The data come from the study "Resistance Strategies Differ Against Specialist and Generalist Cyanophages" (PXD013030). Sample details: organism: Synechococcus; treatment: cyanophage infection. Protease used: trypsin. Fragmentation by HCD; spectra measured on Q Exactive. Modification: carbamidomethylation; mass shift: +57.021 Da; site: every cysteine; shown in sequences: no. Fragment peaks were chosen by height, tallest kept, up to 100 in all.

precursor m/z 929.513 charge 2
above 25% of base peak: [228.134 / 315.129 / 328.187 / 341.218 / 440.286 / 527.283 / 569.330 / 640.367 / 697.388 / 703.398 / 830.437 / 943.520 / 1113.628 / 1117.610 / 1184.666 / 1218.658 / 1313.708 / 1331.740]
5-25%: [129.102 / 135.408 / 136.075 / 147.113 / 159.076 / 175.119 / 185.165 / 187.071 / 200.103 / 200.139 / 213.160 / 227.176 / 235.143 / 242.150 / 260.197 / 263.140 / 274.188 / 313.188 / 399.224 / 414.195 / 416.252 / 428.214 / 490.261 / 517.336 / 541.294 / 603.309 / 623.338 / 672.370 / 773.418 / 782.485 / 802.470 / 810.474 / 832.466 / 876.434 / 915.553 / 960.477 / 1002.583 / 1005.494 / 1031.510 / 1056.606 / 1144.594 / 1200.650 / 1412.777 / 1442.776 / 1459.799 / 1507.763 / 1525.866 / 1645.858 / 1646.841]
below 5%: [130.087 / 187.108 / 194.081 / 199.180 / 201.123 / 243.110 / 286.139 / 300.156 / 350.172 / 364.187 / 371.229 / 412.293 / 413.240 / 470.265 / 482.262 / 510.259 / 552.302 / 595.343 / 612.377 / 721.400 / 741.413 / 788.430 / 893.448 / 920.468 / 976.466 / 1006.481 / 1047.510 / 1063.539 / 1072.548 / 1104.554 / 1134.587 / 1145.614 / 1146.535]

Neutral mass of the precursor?
1857.011 Da. Working: subtract the proton mass 1.00728 from the m/z, then multiply by 2.

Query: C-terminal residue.
It is lysine (K).

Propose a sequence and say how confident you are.
LVDAQITN[Deamidated]SIVGEGSILK
How sure: secure, 99%
Other possibilities: none in contention

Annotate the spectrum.
129.102 → y1-H2O
130.087 → y1-NH3
147.113 → y1
185.165 → a2
213.160 → b2
260.197 → y2
286.139 → int. VDA
313.188 → int. AQI
315.129 → int. DAQ
328.187 → b3
371.229 → a4
399.224 → b4
428.214 → int. DAQI
510.259 → b5-NH3
517.336 → y5
527.283 → b5
623.338 → b6-NH3
640.367 → b6
703.398 → y7
721.400 → y14-H2O 2+
741.413 → b7
802.470 → y8
915.553 → y9
1002.583 → y10
1117.610 → y11
1200.650 → y12-H2O
1218.658 → y12
1331.740 → y13
1442.776 → y14-NH3
1459.799 → y14
1645.858 → y16